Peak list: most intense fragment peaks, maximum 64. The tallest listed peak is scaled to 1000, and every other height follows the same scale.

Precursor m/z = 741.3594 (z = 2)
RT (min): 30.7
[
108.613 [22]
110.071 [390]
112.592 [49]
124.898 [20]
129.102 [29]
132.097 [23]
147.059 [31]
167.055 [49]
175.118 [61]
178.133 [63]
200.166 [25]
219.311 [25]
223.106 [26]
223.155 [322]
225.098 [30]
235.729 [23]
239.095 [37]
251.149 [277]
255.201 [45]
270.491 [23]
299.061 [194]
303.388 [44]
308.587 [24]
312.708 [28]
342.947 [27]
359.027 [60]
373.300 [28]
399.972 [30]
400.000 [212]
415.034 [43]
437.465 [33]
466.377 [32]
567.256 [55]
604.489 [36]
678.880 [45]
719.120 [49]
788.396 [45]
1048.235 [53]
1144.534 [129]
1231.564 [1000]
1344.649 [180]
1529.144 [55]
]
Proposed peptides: {"HLSNNQYTVSYR": "90%"}
Modified residues: none; Elemental formula: C64H96N20O21; Theoretical neutral mass: 1480.7059 Da; Precursor mass error: -1.1 ppm; Matched intensity: 61%; Bond coverage: 5 of 11; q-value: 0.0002; Neutral mass: 1480.704 Da
Annotation: y10 (1231.56); imm(H) (110.07); a2 (223.16); b2 (251.15); y11 (1344.65); b10 (1144.53); y1 (175.12); y6 (788.40)

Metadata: The sample comes from Schistosoma mansoni. Recorded for this sample: material: esophageal fragment of adult worm; time: adult, 45 days after mouse infection. The digest was prepared with trypsin. Instrument used: Q Exactive HF.